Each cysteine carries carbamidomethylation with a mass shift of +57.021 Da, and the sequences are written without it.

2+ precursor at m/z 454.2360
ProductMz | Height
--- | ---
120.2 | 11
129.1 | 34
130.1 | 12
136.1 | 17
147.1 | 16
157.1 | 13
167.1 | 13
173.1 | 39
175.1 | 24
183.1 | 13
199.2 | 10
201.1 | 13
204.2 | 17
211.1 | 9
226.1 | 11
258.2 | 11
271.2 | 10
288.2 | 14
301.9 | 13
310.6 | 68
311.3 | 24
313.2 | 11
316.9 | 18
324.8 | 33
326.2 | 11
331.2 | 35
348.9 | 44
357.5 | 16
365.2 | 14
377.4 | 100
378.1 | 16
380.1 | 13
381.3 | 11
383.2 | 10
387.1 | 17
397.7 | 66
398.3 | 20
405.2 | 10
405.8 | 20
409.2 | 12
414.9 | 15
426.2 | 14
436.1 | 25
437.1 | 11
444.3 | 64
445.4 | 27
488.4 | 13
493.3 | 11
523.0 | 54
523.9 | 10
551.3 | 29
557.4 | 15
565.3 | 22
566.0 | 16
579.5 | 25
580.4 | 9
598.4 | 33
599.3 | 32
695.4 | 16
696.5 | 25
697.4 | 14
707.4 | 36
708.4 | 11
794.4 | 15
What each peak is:
147.1,y1 +K
316.9,y3 +LG
348.9,y6(2+) +NS[Phospho]V
794.4,y7 +P
397.7,y7(2+)
324.8,b3 +LPN
405.2,parent-H3PO4(2+)
Possible sequences:
1. LPNS[Phospho]VLGK (prob. 0.80)
2. LVPET[Phospho]LR (prob. 0.15)

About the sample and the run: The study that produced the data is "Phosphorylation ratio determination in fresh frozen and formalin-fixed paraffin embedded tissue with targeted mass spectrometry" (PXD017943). Organism: Homo sapiens. Sample conditions: material: fresh frozen brain tissue; clinical group: normal brain. Instrument of acquisition: Orbitrap Fusion Lumos. The fragment scans are low resolution (about ±0.5 m/z).